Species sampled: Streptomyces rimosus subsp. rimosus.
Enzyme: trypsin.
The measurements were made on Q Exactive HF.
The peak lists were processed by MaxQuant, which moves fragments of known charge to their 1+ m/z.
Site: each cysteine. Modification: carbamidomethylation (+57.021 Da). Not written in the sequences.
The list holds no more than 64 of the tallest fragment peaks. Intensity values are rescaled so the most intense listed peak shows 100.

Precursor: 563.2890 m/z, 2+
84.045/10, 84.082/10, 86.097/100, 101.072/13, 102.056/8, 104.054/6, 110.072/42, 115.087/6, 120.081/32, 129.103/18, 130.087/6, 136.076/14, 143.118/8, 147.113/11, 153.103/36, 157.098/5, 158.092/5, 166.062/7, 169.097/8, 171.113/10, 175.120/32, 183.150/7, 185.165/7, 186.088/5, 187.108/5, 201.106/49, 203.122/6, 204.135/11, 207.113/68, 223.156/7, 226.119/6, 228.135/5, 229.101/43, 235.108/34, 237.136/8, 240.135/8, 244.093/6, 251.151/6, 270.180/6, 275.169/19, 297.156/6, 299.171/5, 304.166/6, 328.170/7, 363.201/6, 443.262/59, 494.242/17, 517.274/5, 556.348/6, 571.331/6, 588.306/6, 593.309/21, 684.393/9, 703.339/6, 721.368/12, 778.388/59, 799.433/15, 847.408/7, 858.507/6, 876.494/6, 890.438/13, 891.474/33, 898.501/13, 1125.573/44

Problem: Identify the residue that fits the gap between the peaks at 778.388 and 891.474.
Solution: A residue mass of 113.084, that of leucine or isoleucine (L/I), matches the observed gap of 113.086.

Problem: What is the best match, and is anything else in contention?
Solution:
* SFLGQVMTSR: 99%

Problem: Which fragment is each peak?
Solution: 84.045 Imm-Q-NH3; 86.097 Imm-L/I; 101.072 Imm-Q; 104.054 Imm-M; 120.081 Imm-F; 143.118 int LG-CO; 158.092 y1-NH3; 171.113 int LG; 175.120 y1; 186.088 int GQ; 207.113 a2; 228.135 int QV; 235.108 b2; 297.156 y5²⁺; 299.171 int LGQ; 363.201 y3; 494.242 y4; 593.309 y5; 721.368 y6; 778.388 y7; 847.408 b8-NH3; 891.474 y8; 1125.573 precursor